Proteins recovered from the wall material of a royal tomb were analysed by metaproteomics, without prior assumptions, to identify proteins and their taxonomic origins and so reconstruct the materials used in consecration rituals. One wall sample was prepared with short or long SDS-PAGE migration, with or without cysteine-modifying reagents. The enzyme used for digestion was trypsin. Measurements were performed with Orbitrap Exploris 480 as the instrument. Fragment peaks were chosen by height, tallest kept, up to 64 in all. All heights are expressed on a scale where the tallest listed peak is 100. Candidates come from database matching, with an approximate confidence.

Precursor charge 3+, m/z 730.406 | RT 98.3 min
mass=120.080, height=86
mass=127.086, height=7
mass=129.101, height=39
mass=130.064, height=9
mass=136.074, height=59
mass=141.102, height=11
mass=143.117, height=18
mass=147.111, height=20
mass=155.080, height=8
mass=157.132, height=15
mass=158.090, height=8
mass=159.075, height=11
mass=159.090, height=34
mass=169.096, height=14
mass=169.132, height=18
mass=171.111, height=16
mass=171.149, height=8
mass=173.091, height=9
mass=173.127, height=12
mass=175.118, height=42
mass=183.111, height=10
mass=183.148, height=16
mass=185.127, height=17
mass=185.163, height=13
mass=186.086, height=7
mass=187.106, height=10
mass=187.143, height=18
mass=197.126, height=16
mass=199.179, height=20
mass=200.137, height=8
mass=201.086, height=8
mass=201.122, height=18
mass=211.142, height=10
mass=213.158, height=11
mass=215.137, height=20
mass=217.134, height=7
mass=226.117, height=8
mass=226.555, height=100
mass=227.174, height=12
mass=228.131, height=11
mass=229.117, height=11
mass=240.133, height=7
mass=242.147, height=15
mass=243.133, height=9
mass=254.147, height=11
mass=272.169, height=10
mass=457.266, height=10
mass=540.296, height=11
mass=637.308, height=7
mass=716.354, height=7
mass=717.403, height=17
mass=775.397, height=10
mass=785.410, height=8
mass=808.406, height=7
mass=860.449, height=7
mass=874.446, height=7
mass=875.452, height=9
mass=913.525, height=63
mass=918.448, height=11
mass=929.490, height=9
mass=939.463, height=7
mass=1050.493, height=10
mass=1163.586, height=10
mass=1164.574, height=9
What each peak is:
- 147.111: y_1 +K
- 717.403: y_7
- 913.525: y_9 +PV
- 457.266: y_9++
- 227.174: b_2 +LI
- 808.406: b_7
- 1050.493: b_9 +QN
- 1163.586: b_10 +I
- 129.101: y_1-H2O
- 187.106: y_2-NH3
- 243.133: y_5-H2O++
- 918.448: b_8-H2O
- 199.179: a_2
- 228.131: internal LGG
- 540.296: internal PVTLE
- 136.074: imm. Y
Peptide: LIMQ[+0.9840]YASQNIIPVTLELGGK (prob. 40%) / another sequence or form (prob. 60%)